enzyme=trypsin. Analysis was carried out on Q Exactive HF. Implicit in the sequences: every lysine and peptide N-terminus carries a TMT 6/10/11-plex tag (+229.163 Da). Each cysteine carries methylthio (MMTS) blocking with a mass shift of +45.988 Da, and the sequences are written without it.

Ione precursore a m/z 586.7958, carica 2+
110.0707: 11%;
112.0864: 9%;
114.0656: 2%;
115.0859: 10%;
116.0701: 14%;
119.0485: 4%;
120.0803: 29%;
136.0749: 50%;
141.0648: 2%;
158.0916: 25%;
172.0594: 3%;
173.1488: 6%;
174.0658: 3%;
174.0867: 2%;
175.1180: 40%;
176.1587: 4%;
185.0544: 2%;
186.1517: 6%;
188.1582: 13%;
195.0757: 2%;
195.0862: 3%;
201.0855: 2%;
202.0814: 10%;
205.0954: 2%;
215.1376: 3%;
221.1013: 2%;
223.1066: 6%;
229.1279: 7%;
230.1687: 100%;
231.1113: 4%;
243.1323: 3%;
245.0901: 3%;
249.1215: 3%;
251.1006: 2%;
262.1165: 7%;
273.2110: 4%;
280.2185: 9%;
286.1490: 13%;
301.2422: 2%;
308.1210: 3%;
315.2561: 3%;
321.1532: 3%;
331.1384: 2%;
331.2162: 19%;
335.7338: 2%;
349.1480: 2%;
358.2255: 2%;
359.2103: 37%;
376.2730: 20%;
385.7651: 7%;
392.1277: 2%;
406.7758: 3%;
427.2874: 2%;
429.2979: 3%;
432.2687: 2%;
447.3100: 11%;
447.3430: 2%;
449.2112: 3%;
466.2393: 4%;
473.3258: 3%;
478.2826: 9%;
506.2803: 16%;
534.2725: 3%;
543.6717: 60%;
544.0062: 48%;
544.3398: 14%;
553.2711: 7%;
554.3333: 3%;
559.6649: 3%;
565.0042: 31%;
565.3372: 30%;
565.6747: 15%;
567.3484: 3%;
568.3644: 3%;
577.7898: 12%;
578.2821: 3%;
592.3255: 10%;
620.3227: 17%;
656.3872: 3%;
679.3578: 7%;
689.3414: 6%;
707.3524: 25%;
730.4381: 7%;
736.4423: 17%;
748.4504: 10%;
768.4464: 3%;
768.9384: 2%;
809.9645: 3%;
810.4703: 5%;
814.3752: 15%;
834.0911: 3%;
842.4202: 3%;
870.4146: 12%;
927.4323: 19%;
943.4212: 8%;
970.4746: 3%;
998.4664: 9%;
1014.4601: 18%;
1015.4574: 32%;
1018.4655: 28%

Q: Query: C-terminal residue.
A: Arginine [R].

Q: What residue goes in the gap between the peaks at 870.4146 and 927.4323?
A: Gap 57.0177: glycine (G), residue mass 57.0215.

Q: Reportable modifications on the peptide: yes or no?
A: No modifications to list.

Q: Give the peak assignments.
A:
ion	m/z
y1	175.12
y4	466.24
y5	553.27
y7	814.38
b1	359.21
b2	506.28
b3	620.32
b4	707.35
b5	870.41
b6	927.43
b7	998.47
y1-NH3	158.09
y2-NH3	229.13
y3-NH3	286.15
y4-NH3	449.21
b4-H2O	689.34
a1	331.22
a2	478.28
a3	592.33
a4	679.36
a5	842.42
a7	970.47
prec-H2O^2+	577.79
prec-NH3^2+	578.28
SYG internal	308.12
FNS-H2O internal	331.14
FNS internal	349.15
imm. R-NH3	112.09
imm. F	120.08
imm. Y	136.07
whole tag	230.17

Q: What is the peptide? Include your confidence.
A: EFNSYGAR, very strong, 99%

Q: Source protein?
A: Iron-responsive element-binding protein 2 (Ireb2, Q811J3, Mus musculus), residues 780 to 787; it is shared, with other genes numbering 1.

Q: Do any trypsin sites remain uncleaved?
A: No site was missed.

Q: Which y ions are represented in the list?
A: y1, y4, y5 and y7.